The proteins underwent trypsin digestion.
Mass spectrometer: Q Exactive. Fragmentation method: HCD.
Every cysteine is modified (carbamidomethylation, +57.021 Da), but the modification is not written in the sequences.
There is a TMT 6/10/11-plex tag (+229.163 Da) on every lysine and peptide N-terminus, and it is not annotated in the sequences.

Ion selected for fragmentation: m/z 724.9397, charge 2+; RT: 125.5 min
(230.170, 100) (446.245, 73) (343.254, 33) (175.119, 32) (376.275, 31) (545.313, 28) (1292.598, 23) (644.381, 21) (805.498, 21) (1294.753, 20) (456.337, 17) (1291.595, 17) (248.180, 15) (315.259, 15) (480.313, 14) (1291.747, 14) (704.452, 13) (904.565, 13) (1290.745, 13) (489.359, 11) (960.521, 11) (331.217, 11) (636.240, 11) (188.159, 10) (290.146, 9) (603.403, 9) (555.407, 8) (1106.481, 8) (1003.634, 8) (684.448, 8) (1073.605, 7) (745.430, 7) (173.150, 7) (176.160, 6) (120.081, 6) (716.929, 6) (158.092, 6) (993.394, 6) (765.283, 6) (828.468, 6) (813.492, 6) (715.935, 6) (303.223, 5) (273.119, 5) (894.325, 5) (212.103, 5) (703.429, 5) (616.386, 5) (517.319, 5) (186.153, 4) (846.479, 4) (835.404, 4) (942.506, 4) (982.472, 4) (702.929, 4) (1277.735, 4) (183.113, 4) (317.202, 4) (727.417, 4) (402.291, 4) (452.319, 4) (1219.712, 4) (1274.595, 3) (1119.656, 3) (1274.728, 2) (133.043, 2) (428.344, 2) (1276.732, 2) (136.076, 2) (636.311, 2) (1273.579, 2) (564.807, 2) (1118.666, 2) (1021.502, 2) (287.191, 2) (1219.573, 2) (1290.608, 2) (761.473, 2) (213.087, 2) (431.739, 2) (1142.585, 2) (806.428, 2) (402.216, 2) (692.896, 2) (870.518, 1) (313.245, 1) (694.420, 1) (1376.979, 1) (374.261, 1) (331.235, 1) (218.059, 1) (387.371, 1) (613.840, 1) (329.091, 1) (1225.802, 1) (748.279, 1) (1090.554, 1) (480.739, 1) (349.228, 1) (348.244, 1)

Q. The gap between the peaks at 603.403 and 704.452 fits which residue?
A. Between the peaks lies a gap of 101.049, matching threonine (T), for which the residue mass is 101.048.

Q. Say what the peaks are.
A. 230.170 = tag ion; 303.223 = a1; 331.217 = b1; 376.275 = y1; 446.245 = b2; 489.359 = y2; 517.319 = a3; 545.313 = b3; 603.403 = y3; 616.386 = a4; 644.381 = b4; 704.452 = y4; 715.935 = parent-H2O 2+; 727.417 = b5-H2O; 745.430 = b5; 805.498 = y5; 828.468 = b6-H2O; 846.479 = b6; 904.565 = y6; 942.506 = b7-H2O; 960.521 = b7; 1003.634 = y7; 1073.605 = b8; 1118.666 = y8

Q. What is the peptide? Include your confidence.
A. TDVVTTNLK - 99%

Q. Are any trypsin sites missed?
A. No site was missed.

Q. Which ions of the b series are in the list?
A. b1, b2, b3, b4, b5, b6, b7 and b8.

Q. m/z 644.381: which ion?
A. Peak m/z 644.381 -> b4: the first 4 residues (TDVV), charge 1+.

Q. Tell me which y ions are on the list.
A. y1, y2, y3, y4, y5, y6, y7 and y8.